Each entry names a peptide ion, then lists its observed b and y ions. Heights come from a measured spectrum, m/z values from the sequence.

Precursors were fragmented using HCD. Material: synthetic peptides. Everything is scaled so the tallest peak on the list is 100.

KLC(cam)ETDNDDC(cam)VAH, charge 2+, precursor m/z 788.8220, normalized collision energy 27
• 156.0768 (100) y1
• 227.1139 (55) y2
• 242.1863 (10) b2
• 326.1823 (7) y3
• 402.2169 (7) b3
• 486.2129 (15) y4
• 488.7057 (1) b8++
• 531.2595 (8) b4
• 546.2191 (3) b9++
• 601.2399 (13) y5
• 626.2344 (6) b10++
• 632.3073 (5) b5
• 668.2324 (13) y11++
• 675.7687 (2) b11++
• 711.2872 (2) b12++
• 716.2668 (6) y6
• 724.7745 (7) y12++
• 747.3342 (14) b6
• 830.3098 (15) y7
• 861.3771 (3) b7
• 945.3367 (9) y8
• 976.4041 (10) b8
• 1046.3844 (15) y9
• 1091.4310 (13) b9
• 1175.4270 (9) y10
• 1251.4617 (7) b10
• 1335.4576 (12) y11
• 1350.5300 (10) b11
• 1421.5671 (13) b12
• 1448.5416 (2) y12

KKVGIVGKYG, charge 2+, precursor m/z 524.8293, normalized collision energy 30
• 239.1026 (100) y2
• 257.1972 (51) b2
• 356.2656 (36) b3
• 367.1976 (20) y3
• 405.7816 (50) b8++
• 424.2191 (31) y4
• 460.7818 (41) y9++
• 487.3133 (83) b9++
• 523.2875 (33) y5
• 526.3712 (33) b5
• 625.4396 (39) b6
• 682.4610 (33) b7
• 693.3930 (49) y7
• 792.4614 (87) y8
• 810.5560 (70) b8
• 920.5564 (43) y9

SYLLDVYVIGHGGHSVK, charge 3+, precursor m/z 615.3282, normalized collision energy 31
• 147.1128 (11) y1
• 246.1812 (6) y2
• 251.1026 (100) b2
• 333.2133 (7) y3
• 361.1906 (3) y7++
• 364.1867 (30) b3
• 389.7014 (3) y8++
• 446.2434 (9) y9++
• 470.2722 (3) y4
• 495.7776 (10) y10++
• 527.2936 (4) y5
• 577.3093 (30) y11++
• 584.3151 (18) y6
• 592.2977 (2) b5
• 626.8435 (21) y12++
• 684.3569 (50) y13++
• 721.3740 (16) y7
• 740.8990 (56) y14++
• 778.3954 (55) y8
• 797.4410 (47) y15++
• 891.4796 (48) y9
• 990.5479 (23) y10
• 1153.6113 (19) y11
• 1252.6797 (3) y12
• 1367.7067 (4) y13